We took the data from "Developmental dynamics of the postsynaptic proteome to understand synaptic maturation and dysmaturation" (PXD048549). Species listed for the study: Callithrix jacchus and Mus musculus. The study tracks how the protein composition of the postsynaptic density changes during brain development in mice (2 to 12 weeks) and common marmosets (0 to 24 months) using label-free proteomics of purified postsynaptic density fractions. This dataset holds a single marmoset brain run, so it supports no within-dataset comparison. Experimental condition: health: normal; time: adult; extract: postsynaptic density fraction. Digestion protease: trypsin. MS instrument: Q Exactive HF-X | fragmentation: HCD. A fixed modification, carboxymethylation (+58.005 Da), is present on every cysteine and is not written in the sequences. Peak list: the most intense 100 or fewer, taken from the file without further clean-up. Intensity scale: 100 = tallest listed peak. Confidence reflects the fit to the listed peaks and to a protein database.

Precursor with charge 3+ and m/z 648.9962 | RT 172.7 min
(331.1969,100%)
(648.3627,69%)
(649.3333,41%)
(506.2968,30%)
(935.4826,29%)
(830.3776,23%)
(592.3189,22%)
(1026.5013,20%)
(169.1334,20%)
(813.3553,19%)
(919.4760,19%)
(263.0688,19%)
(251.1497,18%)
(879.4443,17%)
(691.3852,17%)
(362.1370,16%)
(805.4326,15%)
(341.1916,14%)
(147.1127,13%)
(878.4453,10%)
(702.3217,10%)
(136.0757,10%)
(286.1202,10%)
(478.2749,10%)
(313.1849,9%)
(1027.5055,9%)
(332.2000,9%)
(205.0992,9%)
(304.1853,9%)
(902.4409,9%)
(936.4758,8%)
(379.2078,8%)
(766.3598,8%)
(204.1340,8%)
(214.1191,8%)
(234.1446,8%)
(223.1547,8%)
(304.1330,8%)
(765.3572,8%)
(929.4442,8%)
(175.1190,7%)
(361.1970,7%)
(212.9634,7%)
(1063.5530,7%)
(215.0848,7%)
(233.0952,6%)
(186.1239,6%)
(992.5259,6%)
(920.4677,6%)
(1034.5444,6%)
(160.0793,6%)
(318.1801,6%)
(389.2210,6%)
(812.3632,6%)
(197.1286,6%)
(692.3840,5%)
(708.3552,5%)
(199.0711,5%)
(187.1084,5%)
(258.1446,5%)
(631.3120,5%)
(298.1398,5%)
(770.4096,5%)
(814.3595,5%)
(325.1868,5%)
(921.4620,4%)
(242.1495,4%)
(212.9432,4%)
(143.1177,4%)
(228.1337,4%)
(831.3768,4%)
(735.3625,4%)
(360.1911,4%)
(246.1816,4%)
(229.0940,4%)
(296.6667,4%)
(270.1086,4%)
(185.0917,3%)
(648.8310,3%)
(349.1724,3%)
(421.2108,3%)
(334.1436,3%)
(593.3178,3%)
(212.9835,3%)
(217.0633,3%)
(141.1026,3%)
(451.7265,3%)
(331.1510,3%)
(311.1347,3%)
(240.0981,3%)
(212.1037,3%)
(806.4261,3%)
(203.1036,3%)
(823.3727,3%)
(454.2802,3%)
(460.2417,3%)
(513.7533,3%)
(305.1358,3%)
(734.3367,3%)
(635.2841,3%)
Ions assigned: 830.3776 y7; 592.3189 b5; 1026.5013 y9; 813.3553 y7-17; 919.4760 b8; 251.1497 b2; 691.3852 b6; 805.4326 b7; 341.1916 y3; 147.1127 y1; 702.3217 y6; 478.2749 b4; 313.1849 internal VNV; 1027.5055 y9 isotope; 902.4409 b8-17; 379.2078 b3; 204.1340 y2; 223.1547 a2; 929.4442 y8; 361.1970 b3-18; 186.1239 y2-18; 812.3632 y7-18; 692.3840 b6 isotope; 187.1084 y2-17; 814.3595 y7-17 isotope; 325.1868 internal PVQ; 831.3768 y7 isotope; 296.6667 b5^2+; 593.3178 b5 isotope; 451.7265 b8-17^2+; 454.2802 y4; 460.2417 b8^2+; 513.7533 y9^2+
Leading candidate: HLQVNVNNPVQCSLHGK
Assignment confidence: 99%
Competing matches: none
Mods: only the fixed ones
Calculated monoisotopic mass: 1943.9636 Da
Explained intensity: 33%
Bond coverage: 14 of 16
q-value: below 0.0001
Order taken from the database: H1-L2, C12-S13
Likely also present: M[+15.9949]DVGGLSDPYVK, charge 2, m/z 648.81; its peaks: 246.1816 y2; 263.0688 b2; 362.1370 b3; 506.2968 y4; 708.3552 y6; 935.4826 y9; 1034.5444 y10